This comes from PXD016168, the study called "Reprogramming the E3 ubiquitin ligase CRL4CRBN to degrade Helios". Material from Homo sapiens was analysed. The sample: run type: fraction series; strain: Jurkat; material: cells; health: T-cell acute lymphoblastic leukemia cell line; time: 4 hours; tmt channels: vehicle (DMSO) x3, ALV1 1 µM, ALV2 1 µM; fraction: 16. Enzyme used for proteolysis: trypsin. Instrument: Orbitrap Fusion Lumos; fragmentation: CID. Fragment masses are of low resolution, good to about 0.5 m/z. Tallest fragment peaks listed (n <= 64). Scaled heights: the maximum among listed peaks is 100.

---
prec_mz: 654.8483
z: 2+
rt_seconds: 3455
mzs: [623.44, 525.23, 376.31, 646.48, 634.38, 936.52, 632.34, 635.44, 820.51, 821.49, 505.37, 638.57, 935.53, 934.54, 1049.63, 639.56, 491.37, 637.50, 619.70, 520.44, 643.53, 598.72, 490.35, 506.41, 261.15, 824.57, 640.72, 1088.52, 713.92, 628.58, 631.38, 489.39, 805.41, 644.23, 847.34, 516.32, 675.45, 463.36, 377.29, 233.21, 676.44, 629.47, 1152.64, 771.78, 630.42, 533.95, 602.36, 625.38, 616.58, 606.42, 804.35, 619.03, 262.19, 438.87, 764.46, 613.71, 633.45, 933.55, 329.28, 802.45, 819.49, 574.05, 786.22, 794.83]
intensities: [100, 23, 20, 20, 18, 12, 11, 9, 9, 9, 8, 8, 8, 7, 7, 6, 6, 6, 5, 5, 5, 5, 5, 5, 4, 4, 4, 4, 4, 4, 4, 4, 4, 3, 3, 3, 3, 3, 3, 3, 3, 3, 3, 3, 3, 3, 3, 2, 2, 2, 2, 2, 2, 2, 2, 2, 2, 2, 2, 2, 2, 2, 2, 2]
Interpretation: LFLDGEEEK(+229.16)
Confidence in the match: 99%
Could also be: none
Calculated mass: 1307.6812 Da | Error: +0.7 ppm | Explained intensity: 28% | Bonds covered: 6 of 8 | Organism: Homo sapiens | Precursor neutral mass: 1307.682 Da | Order taken from the database: L1-F2, G5-E6
Assigned peaks: 233.21 = a2, 261.15 = b2, 376.31 = y1, 377.29 = y1+i, 489.39 = b4, 505.37 = y2, 525.23 = y7^2, 634.38 = y3, 635.44 = y3+i, 675.45 = b6, 802.45 = y5-18, 804.35 = b7, 820.51 = y5, 933.55 = b8, 935.53 = y6